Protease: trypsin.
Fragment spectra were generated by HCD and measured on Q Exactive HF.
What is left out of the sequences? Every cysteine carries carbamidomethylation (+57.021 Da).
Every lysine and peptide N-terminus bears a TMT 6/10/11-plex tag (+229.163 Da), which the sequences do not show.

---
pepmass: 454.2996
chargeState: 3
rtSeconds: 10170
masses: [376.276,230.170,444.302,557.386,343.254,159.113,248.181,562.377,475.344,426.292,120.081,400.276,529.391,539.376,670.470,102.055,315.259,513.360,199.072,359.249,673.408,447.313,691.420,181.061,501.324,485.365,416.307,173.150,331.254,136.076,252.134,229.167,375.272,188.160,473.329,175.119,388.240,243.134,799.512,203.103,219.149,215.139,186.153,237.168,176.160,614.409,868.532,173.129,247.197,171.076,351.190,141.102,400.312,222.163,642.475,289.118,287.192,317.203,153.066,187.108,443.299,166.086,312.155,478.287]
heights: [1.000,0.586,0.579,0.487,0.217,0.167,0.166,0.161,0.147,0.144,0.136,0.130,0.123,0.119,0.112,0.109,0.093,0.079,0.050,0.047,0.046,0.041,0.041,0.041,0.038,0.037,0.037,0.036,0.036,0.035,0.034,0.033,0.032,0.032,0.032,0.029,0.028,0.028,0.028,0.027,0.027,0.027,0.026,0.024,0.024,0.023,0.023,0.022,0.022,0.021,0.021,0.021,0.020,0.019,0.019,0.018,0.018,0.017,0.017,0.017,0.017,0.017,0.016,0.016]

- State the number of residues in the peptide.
  8 amino acid residues.

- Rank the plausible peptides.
  1. LTIIESVK - 0.99

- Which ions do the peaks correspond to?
  y1 at 376.276; y2 at 475.344; y3 at 562.377; y4 at 691.420; b1 at 343.254; b2 at 444.302; b3 at 557.386; b4 at 670.470; b5 at 799.512; y1-NH3 at 359.249; y4-H2O at 673.408; b2-H2O at 426.292; b3-H2O at 539.376; b6-H2O at 868.532; a1 at 315.259; a2 at 416.307; a3 at 529.391; a4 at 642.475; int(SV-CO) at 159.113; int(SV) at 187.108; int(TI) at 215.139; int(IE) at 243.134; imm E at 102.055; whole tag at 230.170

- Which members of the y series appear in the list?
  y1, y2, y3 and y4.